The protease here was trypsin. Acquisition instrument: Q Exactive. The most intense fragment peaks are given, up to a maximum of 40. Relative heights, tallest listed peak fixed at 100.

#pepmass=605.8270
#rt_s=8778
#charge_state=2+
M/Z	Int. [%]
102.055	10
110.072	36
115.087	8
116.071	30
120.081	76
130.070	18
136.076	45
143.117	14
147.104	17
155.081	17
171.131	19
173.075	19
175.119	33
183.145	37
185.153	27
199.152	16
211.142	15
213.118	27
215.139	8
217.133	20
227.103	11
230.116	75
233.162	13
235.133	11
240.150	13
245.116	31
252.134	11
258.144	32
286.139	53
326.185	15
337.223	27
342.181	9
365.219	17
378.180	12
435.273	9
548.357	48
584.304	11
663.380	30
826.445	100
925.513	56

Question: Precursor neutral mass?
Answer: The m/z less the proton mass (1.00728), all multiplied by 2, is 1209.639 Da.

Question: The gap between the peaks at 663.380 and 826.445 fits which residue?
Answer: The separation is 163.065, consistent with tyrosine (Y) at residue mass 163.063.

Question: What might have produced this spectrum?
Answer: {"DGLVYDIFLR": "99%"}

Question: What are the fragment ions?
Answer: 120.08 -> F immonium, 136.08 -> Y immonium, 175.12 -> y1, 258.14 -> a3, 286.14 -> b3, 435.27 -> y3, 548.36 -> y4, 663.38 -> y5, 826.45 -> y6, 925.51 -> y7

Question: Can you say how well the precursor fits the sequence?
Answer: Theoretical m/z 605.8270; mass error +0.1 ppm.

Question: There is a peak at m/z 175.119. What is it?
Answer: The peak at m/z 175.119 is the ion y1, which here means the last residue (R), charge 1+.

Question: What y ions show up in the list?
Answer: y1, y3, y4, y5, y6 and y7.